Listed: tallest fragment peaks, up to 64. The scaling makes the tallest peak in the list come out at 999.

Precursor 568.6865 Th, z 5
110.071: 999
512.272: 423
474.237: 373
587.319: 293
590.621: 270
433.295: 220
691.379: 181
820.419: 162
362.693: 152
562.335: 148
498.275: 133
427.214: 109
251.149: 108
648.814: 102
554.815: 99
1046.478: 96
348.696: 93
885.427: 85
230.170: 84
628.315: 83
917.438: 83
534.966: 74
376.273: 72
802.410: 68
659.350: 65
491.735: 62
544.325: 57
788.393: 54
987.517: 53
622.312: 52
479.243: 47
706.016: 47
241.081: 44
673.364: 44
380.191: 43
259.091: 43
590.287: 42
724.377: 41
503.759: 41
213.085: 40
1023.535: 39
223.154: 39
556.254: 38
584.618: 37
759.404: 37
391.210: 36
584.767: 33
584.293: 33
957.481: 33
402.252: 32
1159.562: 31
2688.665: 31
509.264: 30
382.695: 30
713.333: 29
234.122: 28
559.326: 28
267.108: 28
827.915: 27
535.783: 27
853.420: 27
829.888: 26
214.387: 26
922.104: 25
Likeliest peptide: [+229.1629]-EDLHEEEGK[+229.1629]EDLHEEEGK[+229.1629] [confident]
Modified residues: a TMT 6/10/11-plex tag on the N-terminus, a TMT 6/10/11-plex tag on K9 and a TMT 6/10/11-plex tag on K18
Calculated monoisotopic mass: 2838.4128 Da
Backbone bonds with an ion: 16 of 17
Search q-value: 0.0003
Measured neutral mass: 2838.396 Da
Matched peaks:
110.071: 999 = immonium H
512.272: 423 = n/a
474.237: 373 = b2
587.319: 293 = b3
590.621: 270 = b11+++
433.295: 220 = y2
691.379: 181 = y4
820.419: 162 = y5
362.693: 152 = b4++
562.335: 148 = y3
498.275: 133 = n/a
427.214: 109 = b5++
251.149: 108 = int LH
648.814: 102 = y9-H2O++
554.815: 99 = n/a
1046.478: 96 = n/a
348.696: 93 = n/a
885.427: 85 = b11++
230.170: 84 = intact tag
628.315: 83 = b12+++
917.438: 83 = n/a
534.966: 74 = n/a
376.273: 72 = y1
802.410: 68 = y5-H2O
659.350: 65 = int GK[+229.1629]ED
491.735: 62 = b6++
544.325: 57 = y3-H2O
788.393: 54 = n/a
987.517: 53 = n/a
622.312: 52 = n/a
479.243: 47 = y6++
706.016: 47 = y14+++
241.081: 44 = int EE-H2O
673.364: 44 = y4-H2O
380.191: 43 = int LHE
259.091: 43 = int EE
590.287: 42 = n/a
724.377: 41 = b4
503.759: 41 = n/a
213.085: 40 = n/a
1023.535: 39 = n/a
223.154: 39 = int LH-CO
556.254: 38 = b7++
584.618: 37 = n/a
759.404: 37 = n/a
391.210: 36 = n/a
584.767: 33 = b8++
584.293: 33 = y8-H2O++
957.481: 33 = y6
402.252: 32 = n/a
1159.562: 31 = n/a
2688.665: 31 = n/a
509.264: 30 = b9+++
382.695: 30 = n/a
713.333: 29 = n/a
234.122: 28 = n/a
559.326: 28 = a3
267.108: 28 = int HE
827.915: 27 = b10++
535.783: 27 = y7++
853.420: 27 = b5
829.888: 26 = n/a
214.387: 26 = n/a
922.104: 25 = n/a

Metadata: The digest was prepared with trypsin. Fragmentation used: HCD.